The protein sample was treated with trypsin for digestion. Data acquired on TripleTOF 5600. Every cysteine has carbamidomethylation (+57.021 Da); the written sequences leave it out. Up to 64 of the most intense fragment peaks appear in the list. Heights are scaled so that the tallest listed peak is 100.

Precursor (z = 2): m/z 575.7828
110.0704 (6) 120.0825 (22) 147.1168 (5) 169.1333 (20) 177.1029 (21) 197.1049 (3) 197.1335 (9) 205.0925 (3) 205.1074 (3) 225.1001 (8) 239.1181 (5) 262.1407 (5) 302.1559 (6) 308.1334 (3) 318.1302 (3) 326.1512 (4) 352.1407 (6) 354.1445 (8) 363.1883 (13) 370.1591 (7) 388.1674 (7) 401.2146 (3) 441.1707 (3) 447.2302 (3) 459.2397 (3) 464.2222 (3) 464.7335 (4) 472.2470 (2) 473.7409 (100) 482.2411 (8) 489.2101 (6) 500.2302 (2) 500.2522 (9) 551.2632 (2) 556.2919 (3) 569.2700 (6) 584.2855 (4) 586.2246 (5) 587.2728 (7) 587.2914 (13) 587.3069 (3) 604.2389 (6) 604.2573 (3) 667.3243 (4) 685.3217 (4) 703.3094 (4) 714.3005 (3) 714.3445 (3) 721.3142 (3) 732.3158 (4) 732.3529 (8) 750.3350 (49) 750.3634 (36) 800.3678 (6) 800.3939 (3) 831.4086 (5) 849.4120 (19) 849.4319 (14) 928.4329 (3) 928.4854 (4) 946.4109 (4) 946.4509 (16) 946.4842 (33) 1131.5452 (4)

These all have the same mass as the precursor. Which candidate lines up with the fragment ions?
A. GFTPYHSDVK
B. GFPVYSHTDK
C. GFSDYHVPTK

B (GFPVYSHTDK).

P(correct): 0.99
Peak assignments:
110.0704,H immonium
120.0825,F immonium
177.1029,a2
197.1049,internal-SH-CO
225.1001,internal-SH
262.1407,y2
302.1559,b3
354.1445,internal-HTD
363.1883,y3
401.2146,b4
441.1707,internal-SHTD
464.7335,y8-H2O 2+
473.7409,y8 2+
482.2411,y4-H2O
489.2101,internal-YSHT
500.2522,y4
569.2700,y5-H2O
584.2855,internal-PVYSH
587.2728,y5
750.3350,y6
831.4086,y7-H2O
849.4120,y7
946.4509,y8